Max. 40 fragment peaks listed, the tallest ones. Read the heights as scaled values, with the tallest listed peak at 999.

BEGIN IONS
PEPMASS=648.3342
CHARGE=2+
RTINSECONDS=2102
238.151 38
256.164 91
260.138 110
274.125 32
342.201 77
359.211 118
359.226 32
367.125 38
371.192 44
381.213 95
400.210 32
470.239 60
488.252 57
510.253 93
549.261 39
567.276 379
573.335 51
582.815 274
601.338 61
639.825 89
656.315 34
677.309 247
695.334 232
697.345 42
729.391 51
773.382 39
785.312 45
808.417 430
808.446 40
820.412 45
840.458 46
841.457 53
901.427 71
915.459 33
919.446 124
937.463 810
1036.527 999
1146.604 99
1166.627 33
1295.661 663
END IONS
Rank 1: MKVELQGESFK - 0.99
Mods: none | Backbone bonds with an ion: 8 of 10 | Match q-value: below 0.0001 | Measured neutral mass: 1294.654 Da | Order not shown by the fragments: S9-K11
Peak identities:
m/z 342.20: internal VEL
m/z 359.21: b3+
m/z 371.19: internal ELQ
m/z 381.21: y3+
m/z 470.24: b4-H2O+
m/z 488.25: b4+
m/z 510.25: y4+
m/z 549.26: y5-H2O+
m/z 567.28: y5+
m/z 582.82: y10++
m/z 601.34: b5+
m/z 639.83: precursor-NH3++
m/z 695.33: y6+
m/z 729.39: b6+
m/z 808.42: y7+
m/z 915.46: b8+
m/z 919.45: y8-H2O+
m/z 937.46: y8+
m/z 1036.53: y9+
m/z 1146.60: y10-H2O+
m/z 1295.66: precursor+

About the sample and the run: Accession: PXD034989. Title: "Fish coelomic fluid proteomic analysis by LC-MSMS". The study characterises the proteome of rainbow trout coelomic fluid and looks for proteins that explain why salmonid eggs stay viable after ovulation. Coelomic fluid from three salmonid species was compared with ovarian fluid from non-salmonid fishes. Rainbow trout coelomic fluid was also fractionated by gel filtration and anion exchange, and the fractions that preserved egg viability were analysed. Proteins were digested with trypsin. Measurements were performed with timsTOF Pro as the instrument.